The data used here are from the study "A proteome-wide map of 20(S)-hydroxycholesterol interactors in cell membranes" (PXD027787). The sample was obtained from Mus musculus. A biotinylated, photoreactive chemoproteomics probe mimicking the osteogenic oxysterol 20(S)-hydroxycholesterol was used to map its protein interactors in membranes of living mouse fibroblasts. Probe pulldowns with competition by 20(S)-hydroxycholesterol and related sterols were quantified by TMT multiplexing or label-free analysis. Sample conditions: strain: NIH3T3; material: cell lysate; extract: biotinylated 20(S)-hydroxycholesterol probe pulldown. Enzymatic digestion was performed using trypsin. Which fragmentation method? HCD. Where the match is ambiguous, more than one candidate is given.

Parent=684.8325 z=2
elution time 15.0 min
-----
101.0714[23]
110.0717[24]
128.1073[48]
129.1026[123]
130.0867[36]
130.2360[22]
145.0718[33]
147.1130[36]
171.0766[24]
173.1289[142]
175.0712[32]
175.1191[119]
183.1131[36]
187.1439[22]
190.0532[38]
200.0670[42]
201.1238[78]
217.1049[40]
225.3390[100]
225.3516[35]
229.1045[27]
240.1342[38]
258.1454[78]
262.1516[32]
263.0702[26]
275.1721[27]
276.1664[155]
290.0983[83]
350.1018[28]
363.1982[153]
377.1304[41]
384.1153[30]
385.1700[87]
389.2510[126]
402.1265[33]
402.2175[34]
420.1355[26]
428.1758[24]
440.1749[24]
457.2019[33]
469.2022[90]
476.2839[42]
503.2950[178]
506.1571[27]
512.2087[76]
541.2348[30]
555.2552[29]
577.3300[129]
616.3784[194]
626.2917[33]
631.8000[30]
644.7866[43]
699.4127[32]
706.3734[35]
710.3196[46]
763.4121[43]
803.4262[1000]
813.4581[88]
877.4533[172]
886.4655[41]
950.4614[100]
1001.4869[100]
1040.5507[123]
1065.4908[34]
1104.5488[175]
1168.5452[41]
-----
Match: VTGSM[Oxidation]NM[Oxidation]LNLTR
Confidence in the match: very strong
Chemical formula: C54H97N17O20S2
Theoretical neutral mass: 1367.6537 Da
Matched intensity: 34%
Bond coverage: 9 of 11
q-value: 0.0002
Fragment annotation: y(1) = 175.1191, y(2) = 276.1664, y(3) = 389.2510, y(4) = 503.2950, y(5) = 616.3784, y(6) = 763.4121, y(7) = 877.4533, y(10) = 1168.5452, b(2) = 201.1238, b(3) = 258.1454, y(6)-CH4SO = 699.4127, y(7)-CH4SO = 813.4581, y(10)-CH4SO = 1104.5488, y(11)-H2O++ = 626.2917, b(2)-H2O = 183.1131, b(3)-H2O = 240.1342, a(2) = 173.1289